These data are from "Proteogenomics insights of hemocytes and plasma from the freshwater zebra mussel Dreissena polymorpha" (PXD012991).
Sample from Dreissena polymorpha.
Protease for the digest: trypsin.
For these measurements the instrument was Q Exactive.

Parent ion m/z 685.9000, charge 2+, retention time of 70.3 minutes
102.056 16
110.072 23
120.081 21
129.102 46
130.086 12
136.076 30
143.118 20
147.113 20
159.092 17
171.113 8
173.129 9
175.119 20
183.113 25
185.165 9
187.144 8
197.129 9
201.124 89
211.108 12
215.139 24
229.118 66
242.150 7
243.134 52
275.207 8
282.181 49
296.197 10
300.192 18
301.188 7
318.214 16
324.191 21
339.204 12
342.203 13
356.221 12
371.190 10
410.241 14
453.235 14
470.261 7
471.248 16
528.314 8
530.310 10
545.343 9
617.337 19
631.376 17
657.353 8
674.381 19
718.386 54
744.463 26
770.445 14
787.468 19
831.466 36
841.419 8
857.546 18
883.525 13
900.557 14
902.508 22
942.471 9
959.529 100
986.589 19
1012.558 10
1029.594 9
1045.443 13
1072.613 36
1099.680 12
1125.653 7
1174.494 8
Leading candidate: DLLEIEK[Carbamyl]LLNK [good]
Calculated monoisotopic mass: 1369.7817 Da | Precursor error: +2.7 ppm | Explained intensity: 32% | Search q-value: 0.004 | Neutral mass: 1369.785 Da | Order taken from the database: D1-L2, E6-N10
Annotation: 147.11 y1 | 787.47 y6 | 900.56 y7 | 1029.59 y8 | 229.12 b2 | 342.20 b3 | 471.25 b4 | 129.10 y1-H2O | 130.09 y1-NH3 | 770.45 y6-NH3 | 883.53 y7-NH3 | 1125.65 y9-NH3 | 211.11 b2-H2O | 324.19 b3-H2O | 453.24 b4-H2O | 201.12 a2 | 356.22 internal-LLE | 102.06 imm E